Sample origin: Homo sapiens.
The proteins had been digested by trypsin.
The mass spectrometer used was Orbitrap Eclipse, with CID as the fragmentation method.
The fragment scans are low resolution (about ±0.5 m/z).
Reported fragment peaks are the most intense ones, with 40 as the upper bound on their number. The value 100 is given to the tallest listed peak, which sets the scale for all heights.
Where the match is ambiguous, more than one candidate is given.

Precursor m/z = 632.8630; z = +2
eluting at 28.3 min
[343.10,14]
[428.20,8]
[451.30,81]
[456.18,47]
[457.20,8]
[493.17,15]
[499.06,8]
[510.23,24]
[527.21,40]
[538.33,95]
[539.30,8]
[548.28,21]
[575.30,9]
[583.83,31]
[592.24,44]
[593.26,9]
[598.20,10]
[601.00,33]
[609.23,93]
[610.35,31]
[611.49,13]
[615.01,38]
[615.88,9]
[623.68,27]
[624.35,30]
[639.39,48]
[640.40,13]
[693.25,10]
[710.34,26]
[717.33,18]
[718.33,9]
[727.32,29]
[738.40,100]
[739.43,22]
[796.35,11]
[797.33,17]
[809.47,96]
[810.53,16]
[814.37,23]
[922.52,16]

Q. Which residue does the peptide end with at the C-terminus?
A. Lysine, written K.

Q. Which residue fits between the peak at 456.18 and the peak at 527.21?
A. Taking the difference yields 71.03, in agreement with alanine (A), residue mass 71.04.

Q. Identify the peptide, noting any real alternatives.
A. NNNLAVTSK(tmtpro)
Estimated probability: 99%
Lower-ranked matches: none in contention

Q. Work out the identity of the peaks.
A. 738.40 y_4, 809.47 y_5, 538.33 y_2, 609.23 b_6-17, 451.30 y_1, 639.39 y_3, 456.18 b_4, 527.21 b_5, 610.35 b_6-17 13C, 727.32 b_7, 623.68 prec-18^2+, 710.34 b_7-17, 510.23 b_5-17, 814.37 b_8, 739.43 y_4 13C, 797.33 b_8-17, 810.53 y_5 13C, 922.52 y_6, 343.10 b_3, 640.40 y_3 13C, 796.35 b_8-18, 457.20 b_4 13C, 539.30 y_2 13C, 428.20 a_4

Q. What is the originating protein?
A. V-type proton ATPase subunit C 1 (ATP6V1C1, P21283), residues 29 to 37.

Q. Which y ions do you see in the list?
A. y1, y2, y3, y4, y5 and y6.

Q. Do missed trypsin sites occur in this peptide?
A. None.